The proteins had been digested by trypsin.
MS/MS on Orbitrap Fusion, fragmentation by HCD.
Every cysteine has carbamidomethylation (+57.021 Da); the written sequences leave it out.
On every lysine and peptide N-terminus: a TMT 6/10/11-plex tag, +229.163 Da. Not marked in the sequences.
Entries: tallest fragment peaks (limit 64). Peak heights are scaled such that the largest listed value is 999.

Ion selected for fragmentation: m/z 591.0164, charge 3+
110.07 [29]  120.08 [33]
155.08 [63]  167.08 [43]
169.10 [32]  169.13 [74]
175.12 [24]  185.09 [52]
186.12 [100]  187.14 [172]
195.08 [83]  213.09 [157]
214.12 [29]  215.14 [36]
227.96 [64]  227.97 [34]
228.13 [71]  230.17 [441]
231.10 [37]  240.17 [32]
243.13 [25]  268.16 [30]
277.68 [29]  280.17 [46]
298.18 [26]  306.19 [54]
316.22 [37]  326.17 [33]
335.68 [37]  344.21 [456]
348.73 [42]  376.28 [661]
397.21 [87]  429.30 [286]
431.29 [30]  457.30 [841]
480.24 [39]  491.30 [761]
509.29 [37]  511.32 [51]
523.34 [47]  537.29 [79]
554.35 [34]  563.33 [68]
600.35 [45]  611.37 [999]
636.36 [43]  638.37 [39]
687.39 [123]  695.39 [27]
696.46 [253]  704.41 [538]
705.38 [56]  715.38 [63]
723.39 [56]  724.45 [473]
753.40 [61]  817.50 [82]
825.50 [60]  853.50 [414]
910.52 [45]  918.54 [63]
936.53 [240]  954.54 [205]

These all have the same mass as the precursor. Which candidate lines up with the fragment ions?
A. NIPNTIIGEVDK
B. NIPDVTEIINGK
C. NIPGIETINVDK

The answer is C, NIPGIETINVDK.

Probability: 99%
Annotated peaks: y1 = 376.28, y2 = 491.30, y4 = 704.41, y5 = 817.50, y6 = 918.54, b1 = 344.21, b2 = 457.30, b3 = 554.35, b4 = 611.37, b5 = 724.45, b6 = 853.50, b7 = 954.54, y4-NH3 = 687.39, b7-H2O = 936.53, a1 = 316.22, a2 = 429.30, a5 = 696.46, a6 = 825.50, int(PG) = 155.08, int(NV-CO) = 186.12, int(TI-CO) = 187.14, int(ET-H2O) = 213.09, int(NV) = 214.12, int(TI) = 215.14, int(IN) = 228.13, int(ET) = 231.10, int(IE) = 243.13, int(IPG) = 268.16, int(PGIE) = 397.21, cleaved tag = 230.17